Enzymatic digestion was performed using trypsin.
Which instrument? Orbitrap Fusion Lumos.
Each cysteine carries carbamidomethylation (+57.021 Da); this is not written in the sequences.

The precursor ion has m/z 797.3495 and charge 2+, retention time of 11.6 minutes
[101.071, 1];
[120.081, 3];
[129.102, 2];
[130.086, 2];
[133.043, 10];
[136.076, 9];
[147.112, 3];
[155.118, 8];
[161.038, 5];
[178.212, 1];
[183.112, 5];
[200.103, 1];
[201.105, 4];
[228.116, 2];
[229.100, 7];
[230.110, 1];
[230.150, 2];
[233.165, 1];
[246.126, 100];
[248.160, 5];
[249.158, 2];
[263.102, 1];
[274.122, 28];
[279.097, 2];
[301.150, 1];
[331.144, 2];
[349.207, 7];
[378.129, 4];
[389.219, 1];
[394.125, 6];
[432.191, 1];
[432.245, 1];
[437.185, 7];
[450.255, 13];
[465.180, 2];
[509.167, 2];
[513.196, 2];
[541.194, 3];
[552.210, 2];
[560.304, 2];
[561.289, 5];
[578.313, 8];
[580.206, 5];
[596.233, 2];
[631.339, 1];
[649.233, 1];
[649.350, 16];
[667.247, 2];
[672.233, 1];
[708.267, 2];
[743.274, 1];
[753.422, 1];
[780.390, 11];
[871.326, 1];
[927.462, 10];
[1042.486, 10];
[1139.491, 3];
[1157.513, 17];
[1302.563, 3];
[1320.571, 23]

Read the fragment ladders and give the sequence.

For the precursor at m/z 797.3495 in charge state 2+, the neutral mass is 1592.684 Da.

y ions read from the C-terminal end; the starting point is water plus a proton (19.018):
y1 147.112: +128.094 = K
y2 248.160: +101.048 = T
y3 349.207: +101.047 = T
y4 450.255: +101.048 = T
y5 578.313: +128.058 = Q
y6 649.350: +71.037 = A
y7 780.390: +131.040 = M
y8 927.462: +147.072 = F
y9 1042.486: +115.024 = D
y10 1157.513: +115.027 = D
y11 1320.571: +163.058 = Y
Subtracting the last y ion from MH+: 273.12 = a mass that would fit C(+57.02) + L/I, or S + W

b ladder (N-terminus first), start = proton (1.007):
b2 274.122: +273.115 = a mass that would fit C(+57.02) + L/I, or S + W
b3 437.185: +163.063 = Y
b4 552.210: +115.025 = D

So far the sequence reads {273.115}YDDFMAQTTTK, with masses in place of the unread parts.

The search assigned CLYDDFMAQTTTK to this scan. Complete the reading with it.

C(cam)L accounts for the 273.115 gap (calc. 273.115).
Calculated mass 1592.685 Da; observed 1592.684 Da.

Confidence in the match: confident
Assigned peaks: 147.11: y(1) +K, 248.16: y(2) +T, 349.21: y(3) +T, 450.26: y(4) +T, 578.31: y(5) +Q, 649.35: y(6) +A, 780.39: y(7) +M, 927.46: y(8) +F, 1042.49: y(9) +D, 1157.51: y(10) +D, 1320.57: y(11) +Y, 274.12: b(2) +CL, 437.19: b(3) +Y, 552.21: b(4) +D, 129.10: y(1)-H2O, 130.09: y(1)-NH3, 230.15: y(2)-H2O, 432.25: y(4)-H2O, 560.30: y(5)-H2O, 561.29: y(5)-NH3, 631.34: y(6)-H2O, 1302.56: y(11)-H2O, 649.23: b(5)-H2O, 133.04: a(1), 246.13: a(2), 200.10: int(AQ), 263.10: int(DF), 279.10: int(YD), 301.15: int(AQT), 331.14: int(MAQ), 378.13: int(DDF), 394.13: int(YDD), 432.19: int(MAQT), 465.18: int(DFMA), 509.17: int(DDFM), 541.19: int(YDDF), 101.07: imm(Q), 120.08: imm(F), 136.08: imm(Y)